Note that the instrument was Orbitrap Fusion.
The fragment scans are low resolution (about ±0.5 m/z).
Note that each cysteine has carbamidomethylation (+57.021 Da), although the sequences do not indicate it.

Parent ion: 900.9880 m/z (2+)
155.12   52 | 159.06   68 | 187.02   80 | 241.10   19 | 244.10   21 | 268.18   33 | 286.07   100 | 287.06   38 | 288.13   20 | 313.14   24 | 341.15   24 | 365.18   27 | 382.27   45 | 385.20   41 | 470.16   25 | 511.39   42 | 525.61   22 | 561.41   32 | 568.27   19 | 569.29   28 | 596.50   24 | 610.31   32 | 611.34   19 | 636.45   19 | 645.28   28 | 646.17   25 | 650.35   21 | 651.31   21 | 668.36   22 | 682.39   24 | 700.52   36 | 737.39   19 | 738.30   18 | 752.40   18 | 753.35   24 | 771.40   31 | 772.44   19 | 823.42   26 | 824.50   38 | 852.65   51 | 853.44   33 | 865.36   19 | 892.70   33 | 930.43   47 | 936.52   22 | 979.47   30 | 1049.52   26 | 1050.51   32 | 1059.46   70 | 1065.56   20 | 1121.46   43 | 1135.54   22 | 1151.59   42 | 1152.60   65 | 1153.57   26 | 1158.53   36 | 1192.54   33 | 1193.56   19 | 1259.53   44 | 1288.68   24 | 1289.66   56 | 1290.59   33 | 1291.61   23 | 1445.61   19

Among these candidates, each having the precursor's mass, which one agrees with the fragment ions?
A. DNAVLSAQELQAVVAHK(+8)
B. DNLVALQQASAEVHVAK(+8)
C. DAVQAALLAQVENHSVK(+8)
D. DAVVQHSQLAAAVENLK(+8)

(D)

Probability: 99%
Interpreted peaks:
- 155.12: y1
- 159.06: a2
- 187.02: b2
- 268.18: y2
- 286.07: b3
- 365.18: y3-NH3
- 382.27: y3
- 385.20: b4
- 511.39: y4
- 596.50: b12++
- 610.31: y5
- 645.28: y12++
- 650.35: b6
- 737.39: b7
- 752.40: y7
- 823.42: y8
- 865.36: b8
- 936.52: y9
- 1049.52: b10
- 1151.59: y11
- 1288.68: y12